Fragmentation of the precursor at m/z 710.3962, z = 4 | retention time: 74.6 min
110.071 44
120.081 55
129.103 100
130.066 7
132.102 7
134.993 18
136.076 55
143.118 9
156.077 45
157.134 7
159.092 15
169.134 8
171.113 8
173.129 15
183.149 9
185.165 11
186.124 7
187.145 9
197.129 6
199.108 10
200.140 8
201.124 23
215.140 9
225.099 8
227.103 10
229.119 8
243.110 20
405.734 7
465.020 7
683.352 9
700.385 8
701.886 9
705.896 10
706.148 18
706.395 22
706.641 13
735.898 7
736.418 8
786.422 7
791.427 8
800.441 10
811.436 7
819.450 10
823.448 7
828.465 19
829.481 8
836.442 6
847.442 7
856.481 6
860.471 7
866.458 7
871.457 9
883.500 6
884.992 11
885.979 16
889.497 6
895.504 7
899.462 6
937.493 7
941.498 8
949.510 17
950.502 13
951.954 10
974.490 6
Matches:
* QSNRLTKIEGLQNLVNLRELYLSH (highly likely, 90%)
Mods: none; Error: +1.6 ppm; Matched intensity: 39%; Bonds covered: 9 of 23; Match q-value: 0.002; Organism: Homo sapiens; Measured neutral mass: 2837.556 Da; Order taken from the database: Q1-T6, L11-Q12, N13-E19, L20-L22
Marked peaks: [(156.077, "y1 +H"), (243.110, "y2 +S"), (735.898, "y12^2+"), (856.481, "y14^2+ +LQ"), (884.992, "y15^2+ +G"), (949.510, "y16^2+ +E"), (700.385, "b6"), (828.465, "b7 +K"), (736.418, "b19^3+"), (225.099, "y2-18"), (899.462, "y7-18"), (791.427, "y13-17^2+"), (683.352, "b6-17"), (811.436, "b7-17"), (405.734, "b7-18^2+"), (705.896, "p-18^4+"), (706.148, "p-17^4+"), (110.071, "immonium H"), (136.076, "immonium Y"), (706.395, "p-17^4+ 13C"), (706.641, "p-17^4+ 13C2")]

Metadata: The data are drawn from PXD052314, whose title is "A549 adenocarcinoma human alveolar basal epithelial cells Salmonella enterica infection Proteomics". The study covers Escherichia coli and Homo sapiens. Sample details: strain: A549; material: cells. No protease digestion was performed before the peptides were measured. Setup: Orbitrap Exploris 480, HCD.